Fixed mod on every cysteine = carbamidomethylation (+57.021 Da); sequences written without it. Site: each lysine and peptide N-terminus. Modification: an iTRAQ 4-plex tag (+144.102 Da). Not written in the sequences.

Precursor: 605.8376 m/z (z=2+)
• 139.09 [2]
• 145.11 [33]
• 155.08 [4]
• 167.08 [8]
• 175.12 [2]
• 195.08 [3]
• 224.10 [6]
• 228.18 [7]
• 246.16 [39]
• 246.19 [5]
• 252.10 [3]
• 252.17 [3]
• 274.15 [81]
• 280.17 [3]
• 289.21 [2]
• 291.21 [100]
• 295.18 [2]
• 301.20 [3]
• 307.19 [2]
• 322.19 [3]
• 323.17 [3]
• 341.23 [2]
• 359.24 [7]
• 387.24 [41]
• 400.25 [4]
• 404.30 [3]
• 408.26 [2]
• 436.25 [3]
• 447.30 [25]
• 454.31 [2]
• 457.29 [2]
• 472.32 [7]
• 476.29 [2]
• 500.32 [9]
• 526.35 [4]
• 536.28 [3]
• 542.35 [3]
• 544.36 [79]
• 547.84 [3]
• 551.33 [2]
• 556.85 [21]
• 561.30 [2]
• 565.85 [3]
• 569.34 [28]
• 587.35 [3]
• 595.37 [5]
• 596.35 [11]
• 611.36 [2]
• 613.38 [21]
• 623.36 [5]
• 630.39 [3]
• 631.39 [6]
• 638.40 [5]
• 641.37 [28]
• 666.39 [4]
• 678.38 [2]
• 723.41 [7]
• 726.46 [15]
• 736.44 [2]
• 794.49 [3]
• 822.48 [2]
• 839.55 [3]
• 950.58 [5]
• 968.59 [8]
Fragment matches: 291.21 (y1 +K), 447.30 (y3 +GV), 544.36 (y4 +P), 274.15 (b1 +E), 387.24 (b2 +L), 500.32 (b3 +L), 526.35 (y4-H2O), 613.38 (y5-H3PO4), 307.19 (y5-H3PO4²⁺), 726.46 (y6-H3PO4), 839.55 (y7-H3PO4), 569.34 (b4-H3PO4), 666.39 (b5-H3PO4), 723.41 (b6-H3PO4), 822.48 (b7-H3PO4), 246.16 (a1), 359.24 (a2), 472.32 (a3), 556.85 (precursor-H3PO4²⁺), 155.08 (internal PG), 145.11 (cleaved tag)
Likeliest peptide: ELLS(ph)PGVK (0.99)
Chemical formula: C46[13C]6H92N11[15N]2O17P
Precursor error: -0.6 ppm
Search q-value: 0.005

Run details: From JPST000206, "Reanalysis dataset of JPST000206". Taxonomy: Homo sapiens. Recorded for this sample: strain: HCT116; material: cells; extract: IMAC phosphopeptide enrichment; itraq mix: metastatic clone (116, 117) and non-metastatic parent clone (114, 115). Enzyme: trypsin. Instrument for these spectra: LTQ Orbitrap Velos.